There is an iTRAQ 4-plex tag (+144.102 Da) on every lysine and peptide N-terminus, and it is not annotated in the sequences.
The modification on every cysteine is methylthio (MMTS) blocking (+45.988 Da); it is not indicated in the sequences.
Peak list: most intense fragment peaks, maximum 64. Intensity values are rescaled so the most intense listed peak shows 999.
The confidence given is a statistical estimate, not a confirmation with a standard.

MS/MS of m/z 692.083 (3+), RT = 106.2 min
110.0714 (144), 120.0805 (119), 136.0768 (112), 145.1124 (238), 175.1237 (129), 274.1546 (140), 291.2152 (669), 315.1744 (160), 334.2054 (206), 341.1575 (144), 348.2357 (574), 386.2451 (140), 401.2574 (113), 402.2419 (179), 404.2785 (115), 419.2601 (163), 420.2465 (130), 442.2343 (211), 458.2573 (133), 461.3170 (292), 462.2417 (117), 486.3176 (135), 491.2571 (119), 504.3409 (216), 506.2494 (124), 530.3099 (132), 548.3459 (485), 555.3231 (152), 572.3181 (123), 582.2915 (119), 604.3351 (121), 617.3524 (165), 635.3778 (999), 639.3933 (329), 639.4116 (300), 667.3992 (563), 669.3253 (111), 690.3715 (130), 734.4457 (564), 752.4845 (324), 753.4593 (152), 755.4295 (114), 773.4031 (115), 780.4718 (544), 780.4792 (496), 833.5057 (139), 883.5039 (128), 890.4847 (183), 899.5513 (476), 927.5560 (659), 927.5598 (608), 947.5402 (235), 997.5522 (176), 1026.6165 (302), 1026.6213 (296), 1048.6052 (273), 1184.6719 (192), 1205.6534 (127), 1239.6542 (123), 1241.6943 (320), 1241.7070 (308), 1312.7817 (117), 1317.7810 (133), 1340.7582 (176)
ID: SKYIFVTGGVVSSLGK
Confidence: 99%
Modifications: only the fixed ones | Molecular formula: C88[13C]9H160N21[15N]3O25 | Explained intensity: 59% | Observed mass: 2073.227 Da
Ion assignments:
| m/z | ion |
|---|---|
| 120.0805 | immonium F |
| 136.0768 | immonium Y |
| 291.2152 | y1 |
| 334.2054 | b3(2+) |
| 348.2357 | y2 |
| 461.3170 | y3 |
| 486.3176 | b2-18 |
| 504.3409 | b2 |
| 548.3459 | y4 |
| 555.3231 | b7-18(2+) |
| 635.3778 | y5 |
| 639.4116 | a3 |
| 667.3992 | b3 |
| 734.4457 | y6 |
| 752.4845 | a4 |
| 755.4295 | b12-17(2+) |
| 780.4792 | b4 |
| 833.5057 | y7 |
| 883.5039 | b15-18(2+) |
| 899.5513 | a5 |
| 927.5560 | b5 |
| 947.5402 | y9 |
| 1026.6213 | b6 |
| 1048.6052 | y10 |
| 1184.6719 | b8 |
| 1241.7070 | b9 |
| 1312.7817 | a10 |
| 1340.7582 | b10 |

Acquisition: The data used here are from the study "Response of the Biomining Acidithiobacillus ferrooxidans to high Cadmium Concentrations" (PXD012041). Sample organism: Acidithiobacillus ferrooxidans ATCC 53993. Digestion of the proteins employed trypsin. Note that the instrument was TripleTOF 5600.